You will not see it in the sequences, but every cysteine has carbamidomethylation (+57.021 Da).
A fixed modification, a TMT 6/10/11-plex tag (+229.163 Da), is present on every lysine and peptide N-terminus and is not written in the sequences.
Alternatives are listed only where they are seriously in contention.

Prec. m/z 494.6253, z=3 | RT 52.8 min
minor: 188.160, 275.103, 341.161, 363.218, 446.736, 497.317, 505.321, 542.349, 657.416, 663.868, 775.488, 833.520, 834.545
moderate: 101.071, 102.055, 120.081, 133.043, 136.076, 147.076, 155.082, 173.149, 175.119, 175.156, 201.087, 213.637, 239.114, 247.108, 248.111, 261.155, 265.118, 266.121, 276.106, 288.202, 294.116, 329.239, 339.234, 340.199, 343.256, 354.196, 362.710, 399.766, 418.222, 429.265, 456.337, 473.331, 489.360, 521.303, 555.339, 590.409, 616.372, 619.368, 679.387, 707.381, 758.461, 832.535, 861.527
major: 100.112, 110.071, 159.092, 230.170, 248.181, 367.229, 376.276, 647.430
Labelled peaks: 376.28 y1 +K, 489.36 y2 +L, 590.41 y3 +T, 647.43 y4 +G, 775.49 y5 +Q, 340.20 y7(3+) +GW, 367.23 b1 +H, 521.30 b3 +PG, 261.16 b3(2+), 707.38 b4 +W, 354.20 b4(2+), 418.22 b5(2+) +Q, 446.74 b6(2+) +G, 758.46 y5-NH3, 339.23 a1, 679.39 a4, 155.08 internal PG, 341.16 internal PGW, 101.07 immonium Q, 110.07 immonium H, 159.09 immonium W, 230.17 cleaved tag
Likeliest peptide: HPGWQGTLK
Probability: 99%
Chemical formula: C63[13C]8H110N16[15N]2O16 | Error: -1.0 ppm | Share of listed intensity explained: 53% | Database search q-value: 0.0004 | Observed mass: 1480.854 Da | Residues the ladder does not order: none

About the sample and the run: In terms of species, the sample is from Canis lupus. Experimental condition: material: serum. Enzyme used for proteolysis: trypsin. Instrument of acquisition: Q Exactive.